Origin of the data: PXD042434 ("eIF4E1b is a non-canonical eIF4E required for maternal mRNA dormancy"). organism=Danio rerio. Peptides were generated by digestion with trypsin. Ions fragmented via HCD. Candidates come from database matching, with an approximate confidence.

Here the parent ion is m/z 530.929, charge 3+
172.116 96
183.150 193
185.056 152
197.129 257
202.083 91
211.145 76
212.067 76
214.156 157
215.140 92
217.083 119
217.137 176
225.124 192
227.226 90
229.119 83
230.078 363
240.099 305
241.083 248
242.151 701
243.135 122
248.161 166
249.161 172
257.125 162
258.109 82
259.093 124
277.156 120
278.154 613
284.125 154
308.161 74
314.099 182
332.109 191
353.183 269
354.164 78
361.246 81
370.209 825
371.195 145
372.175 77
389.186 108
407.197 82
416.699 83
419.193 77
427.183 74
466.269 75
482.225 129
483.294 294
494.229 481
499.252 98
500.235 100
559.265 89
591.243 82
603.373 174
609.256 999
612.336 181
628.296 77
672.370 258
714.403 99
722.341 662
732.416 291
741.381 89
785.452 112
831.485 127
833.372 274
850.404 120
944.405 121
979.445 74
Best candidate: IQQLEEQLDSEMK, 99%
Bond coverage: 10 of 12
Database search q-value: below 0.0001
Species: Danio rerio
Neutral mass: 1589.765 Da
Assignments: 609.256 [y5]; 370.209 [b3]; 242.151 [b2]; 722.341 [y6]; 278.154 [y2]; 494.229 [y4]; 240.099 [internal EQ-H2O]; 483.294 [b4]; 833.372 [y7-NH3]; 353.183 [b3-NH3]; 241.083 [internal EE-H2O]; 225.124 [b2-NH3]; 332.109 [internal DSE]; 314.099 [internal DSE-H2O]; 612.336 [b5]; 257.125 [internal QQ]; 214.156 [a2]; 371.195 [internal QLE]; 259.093 [internal EE]; 243.135 [internal LE]; 850.404 [y7]; 217.083 [internal SE]; 389.186 [y3-H2O]; 500.235 [internal QLEE]; 499.252 [internal QQLE]; 215.140 [internal LE-CO]; 741.381 [b6]; 229.119 [internal LD]; 416.699 [y7-H2O++]; 407.197 [y3]; 258.109 [internal EQ]; 591.243 [y5-H2O]; 354.164 [internal LEE-H2O]; 372.175 [internal LEE]; 466.269 [b4-NH3]; 979.445 [y8]